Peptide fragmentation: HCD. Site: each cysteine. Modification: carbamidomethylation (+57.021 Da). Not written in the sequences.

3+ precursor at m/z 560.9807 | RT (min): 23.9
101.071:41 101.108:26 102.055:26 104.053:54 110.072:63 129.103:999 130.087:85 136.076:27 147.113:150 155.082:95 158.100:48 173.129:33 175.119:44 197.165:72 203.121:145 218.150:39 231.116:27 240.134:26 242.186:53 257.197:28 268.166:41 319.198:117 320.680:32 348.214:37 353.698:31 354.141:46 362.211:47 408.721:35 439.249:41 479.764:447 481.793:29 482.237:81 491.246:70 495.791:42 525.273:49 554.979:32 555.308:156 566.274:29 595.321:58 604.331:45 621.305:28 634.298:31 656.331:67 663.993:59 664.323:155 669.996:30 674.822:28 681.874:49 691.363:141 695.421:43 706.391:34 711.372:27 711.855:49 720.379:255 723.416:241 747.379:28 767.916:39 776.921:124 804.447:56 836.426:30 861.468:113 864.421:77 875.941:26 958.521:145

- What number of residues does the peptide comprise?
  Residues: 16.

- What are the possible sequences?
  KIKSEHPGLSIGDTAK (very strong, 99%)

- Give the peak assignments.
  129.103 (y(1)-H2O+), 479.764 (y(10)++), 720.379 (y(14)++), 723.416 (b(6)+), 555.308 (p-NH3+++), 147.113 (y(1)+), 958.521 (y(10)+), 691.363 (y(7)+), 776.921 (y(15)++), 319.198 (y(3)+), 861.468 (y(9)+), 155.082 (PG internal), 130.087 (y(1)-NH3+), 482.237 (KSEH internal), 491.246 (y(5)+), 656.331 (y(13)++), 110.072 (imm H), 804.447 (y(8)+), 242.186 (b(2)+), 681.874 (b(13)++), 362.211 (b(6)++), 354.141 (SEH internal), 604.331 (y(6)+), 695.421 (a(6)+), 495.791 (b(9)++), 439.249 (b(8)++), 268.166 (PGL internal), 767.916 (b(15)++), 218.150 (y(2)+), 706.391 (b(6)-NH3+), 554.979 (p-H2O+++), 353.698 (b(6)-NH3++), 711.372 (y(14)-H2O++), 101.108 (a(1)+), 102.055 (imm E)

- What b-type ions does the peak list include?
  b2, b6, b8, b9, b13 and b15.

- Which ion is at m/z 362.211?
  For m/z 362.211, the assignment is b(6)++: the first 6 residues (KIKSEH), charge 2+.

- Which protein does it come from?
  High mobility group protein B2 (HMGB2, P26583), residues 112 to 127.

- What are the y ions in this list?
  y1, y2, y3, y5, y6, y7, y8, y9, y10, y13, y14 and y15.